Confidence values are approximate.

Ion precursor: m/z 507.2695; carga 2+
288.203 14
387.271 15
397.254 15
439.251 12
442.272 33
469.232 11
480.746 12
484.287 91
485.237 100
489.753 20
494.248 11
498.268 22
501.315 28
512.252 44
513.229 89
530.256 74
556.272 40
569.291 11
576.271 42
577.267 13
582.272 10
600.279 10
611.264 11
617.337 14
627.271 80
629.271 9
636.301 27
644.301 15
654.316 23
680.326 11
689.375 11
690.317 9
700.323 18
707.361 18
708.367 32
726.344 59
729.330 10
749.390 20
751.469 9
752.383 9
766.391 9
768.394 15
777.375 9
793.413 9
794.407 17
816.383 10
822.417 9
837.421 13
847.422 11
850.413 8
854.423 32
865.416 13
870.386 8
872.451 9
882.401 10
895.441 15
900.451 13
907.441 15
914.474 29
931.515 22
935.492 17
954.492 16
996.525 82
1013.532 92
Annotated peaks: y2 = 288.203; y3 = 387.271; y4-NH3 = 484.287; a4 = 485.237; precursor-H2O 2+ = 498.268; y4 = 501.315; b4 = 513.229; b5 = 627.271; y5-H2O = 636.301; y5 = 654.316; b6 = 726.344; y6-H2O = 749.390; y7 = 914.474; precursor = 1013.532
Best match: VFLENVIR and an aluminium ion in place of three protons (+23.958 Da), position not fixed by the fragments 90%
Protein: Histone H4 (H4C1, P62805); Protein's organism: Homo sapiens; Neutral mass: 1012.524 Da

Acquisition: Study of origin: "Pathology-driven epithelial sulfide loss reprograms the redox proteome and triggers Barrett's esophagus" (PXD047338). Sample organism: Homo sapiens. Conditions of this sample: material: esophageal biopsy. The sample was digested using trypsin. What were the spectra measured on? timsTOF Pro 2.